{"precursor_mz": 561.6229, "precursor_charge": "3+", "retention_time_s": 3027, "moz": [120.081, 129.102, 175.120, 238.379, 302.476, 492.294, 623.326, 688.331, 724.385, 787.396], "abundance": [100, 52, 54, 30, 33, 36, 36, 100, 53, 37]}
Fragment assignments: {"175.120": "y1", "492.294": "y4", "724.385": "y6", "688.331": "b7", "787.396": "b8", "120.081": "F immonium"}
Candidates, best first:
* KGSGTQEVATTMAFVR (confidence 0.90)
PTMs: none
Chemical formula: C71H119N21O24S
Monoisotopic mass: 1681.8458 Da
Explained intensity: 71%
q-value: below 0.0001
Precursor neutral mass: 1681.847 Da
Order taken from the database: K1-E7, A9-T10, T11-M12, A13-V15

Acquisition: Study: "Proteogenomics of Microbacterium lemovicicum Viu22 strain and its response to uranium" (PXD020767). Organism(s): Microbacterium sp. LEw-1055. The sample: strain: Viu22. The digestion used trypsin. Data were collected on Q Exactive HF.